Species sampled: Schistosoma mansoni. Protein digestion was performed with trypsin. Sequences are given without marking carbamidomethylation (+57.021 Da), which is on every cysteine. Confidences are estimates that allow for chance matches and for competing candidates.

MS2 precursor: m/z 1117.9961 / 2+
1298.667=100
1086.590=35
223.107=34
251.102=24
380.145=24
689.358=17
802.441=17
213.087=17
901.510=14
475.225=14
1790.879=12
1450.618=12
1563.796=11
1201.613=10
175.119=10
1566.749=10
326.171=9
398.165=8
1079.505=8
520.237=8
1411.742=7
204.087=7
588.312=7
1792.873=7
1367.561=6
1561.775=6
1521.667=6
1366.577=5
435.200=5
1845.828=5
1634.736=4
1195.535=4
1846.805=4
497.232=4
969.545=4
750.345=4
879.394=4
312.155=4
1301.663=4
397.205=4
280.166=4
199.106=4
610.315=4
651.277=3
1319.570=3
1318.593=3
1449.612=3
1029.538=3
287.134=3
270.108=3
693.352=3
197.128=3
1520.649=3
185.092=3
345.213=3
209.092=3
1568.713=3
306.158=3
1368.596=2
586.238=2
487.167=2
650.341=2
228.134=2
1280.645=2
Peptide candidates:
- EPVPDLAM[+15.9949]GDDSIEVTDEMR 0.90
Modifications: oxidation on M8
Calculated mass: 2233.9719 Da
Explained intensity: 13%
Backbone bonds with an ion: 9 of 19
From protein: Putative heat shock protein 70 (Hsp70)-interacting protein (G4VJJ1)
Residues: 79-98
Measured neutral mass: 2233.978 Da
Residues whose order the peaks leave open: E1-V3, P4-M8, G9-D11, S12-I13, T16-D17
Peak annotations:
1298.667=100 "?"
1086.590=35 "?"
223.107=34 "?"
251.102=24 "?"
380.145=24 "?"
689.358=17 "?"
802.441=17 "?"
213.087=17 "?"
901.510=14 "?"
475.225=14 "?"
1790.879=12 "?"
1450.618=12 "?"
1563.796=11 "?"
1201.613=10 "?"
175.119=10 "y1"
1566.749=10 "?"
326.171=9 "b3"
398.165=8 "?"
1079.505=8 "y9"
520.237=8 "b5-H2O"
1411.742=7 "?"
204.087=7 "?"
588.312=7 "?"
1792.873=7 "?"
1367.561=6 "?"
1561.775=6 "?"
1521.667=6 "?"
1366.577=5 "y12"
435.200=5 "y3"
1845.828=5 "?"
1634.736=4 "?"
1195.535=4 "?"
1846.805=4 "?"
497.232=4 "?"
969.545=4 "?"
750.345=4 "y6"
879.394=4 "y7"
312.155=4 "?"
1301.663=4 "?"
397.205=4 "?"
280.166=4 "?"
199.106=4 "a2"
610.315=4 "?"
651.277=3 "y5"
1319.570=3 "?"
1318.593=3 "?"
1449.612=3 "y13-CH4SO"
1029.538=3 "?"
287.134=3 "?"
270.108=3 "?"
693.352=3 "?"
197.128=3 "?"
1520.649=3 "y14-CH4SO"
185.092=3 "?"
345.213=3 "?"
209.092=3 "b2-H2O"
1568.713=3 "?"
306.158=3 "y2"
1368.596=2 "?"
586.238=2 "?"
487.167=2 "?"
650.341=2 "?"
228.134=2 "?"
1280.645=2 "?"